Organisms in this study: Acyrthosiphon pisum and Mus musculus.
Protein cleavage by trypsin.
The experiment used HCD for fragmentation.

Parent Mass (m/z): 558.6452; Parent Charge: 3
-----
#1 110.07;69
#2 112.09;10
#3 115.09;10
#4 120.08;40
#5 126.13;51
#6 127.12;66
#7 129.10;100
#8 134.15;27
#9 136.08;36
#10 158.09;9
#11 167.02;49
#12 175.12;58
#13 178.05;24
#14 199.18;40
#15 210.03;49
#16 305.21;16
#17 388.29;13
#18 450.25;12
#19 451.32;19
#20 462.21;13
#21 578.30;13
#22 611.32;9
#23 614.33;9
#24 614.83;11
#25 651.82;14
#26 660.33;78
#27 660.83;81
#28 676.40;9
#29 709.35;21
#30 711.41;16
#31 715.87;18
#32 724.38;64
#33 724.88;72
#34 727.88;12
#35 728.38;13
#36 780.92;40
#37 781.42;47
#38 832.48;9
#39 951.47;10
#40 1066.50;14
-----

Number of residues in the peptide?
Residues: 13.

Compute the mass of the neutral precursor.
It comes to 1672.914 Da, via (m/z − 1.00728) × 3.

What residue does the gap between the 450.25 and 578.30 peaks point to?
Gap 128.05: glutamine (Q), residue mass 128.06.

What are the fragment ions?
mz,ion
660.83,y10 2+ 13C
660.33,y10 2+
724.88,y11 2+ 13C
724.38,y11 2+
175.12,y1
781.42,y12 2+ 13C
120.08,imm(F)
780.92,y12 2+
199.18,a2
709.35,y5
715.87,y11-NH3 2+
1066.50,y8
651.82,y10-NH3 2+
578.30,y4
450.25,y3
951.47,y7
112.09,imm(R-NH3)
158.09,y1-NH3
611.32,internal-PRDLE

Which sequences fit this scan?
LLKPRDLEMQFQR, probability 0.99

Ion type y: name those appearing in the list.
y1, y3, y4, y5, y7, y8, y10, y11 and y12.

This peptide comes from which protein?
Carnitine O-palmitoyltransferase 1, muscle isoform (Cpt1b, Q924X2, Mus musculus), residues 354 to 366.